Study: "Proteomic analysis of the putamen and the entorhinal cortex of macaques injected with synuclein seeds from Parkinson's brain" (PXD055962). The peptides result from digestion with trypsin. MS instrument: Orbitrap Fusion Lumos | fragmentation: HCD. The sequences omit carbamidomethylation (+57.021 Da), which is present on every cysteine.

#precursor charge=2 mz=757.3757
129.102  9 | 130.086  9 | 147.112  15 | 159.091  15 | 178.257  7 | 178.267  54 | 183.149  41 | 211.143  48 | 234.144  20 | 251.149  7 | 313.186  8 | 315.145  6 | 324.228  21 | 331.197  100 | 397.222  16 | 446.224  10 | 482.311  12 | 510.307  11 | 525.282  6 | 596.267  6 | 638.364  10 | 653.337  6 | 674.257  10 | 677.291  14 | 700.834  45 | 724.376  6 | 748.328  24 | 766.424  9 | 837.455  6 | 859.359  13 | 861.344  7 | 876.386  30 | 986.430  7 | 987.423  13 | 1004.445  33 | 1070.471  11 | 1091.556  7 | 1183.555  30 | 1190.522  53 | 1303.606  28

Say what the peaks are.
y1 +K = 147.112; y2 +S = 234.144; y3 +P = 331.197; y4 +D = 446.224; y6 +CA = 677.291; y7 +A = 748.328; y8 +Q = 876.386; y9 +Q = 1004.445; y10 +W = 1190.522; y11 +L = 1303.606; y12++ +P = 700.834; b2 +LP = 211.143; b3 +L = 324.228; b4 +W = 510.307; b5 +Q = 638.364; b6 +Q = 766.424; b7 +A = 837.455; b10 +CAD = 1183.555; y1-H2O = 129.102; y1-NH3 = 130.086; y3-H2O = 313.186; y8-NH3 = 859.359; y9-H2O = 986.430; y9-NH3 = 987.423; a2 = 183.149; a4 = 482.311; int WQ = 315.145; int PLW = 397.222; int PLWQ = 525.282; int PLWQQ = 653.337; int PLWQQA = 724.376; imm(W) = 159.091

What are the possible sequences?
LPLWQQACADPSK, 0.99

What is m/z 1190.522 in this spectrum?
m/z 1190.522 is assigned as y10, that is, the last 10 residues (WQQACADPSK), charge 1+.

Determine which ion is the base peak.
What appears at m/z 331.197 is y3, namely the last 3 residues (PSK), charge 1+.

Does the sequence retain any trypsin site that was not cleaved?
No missed cleavages.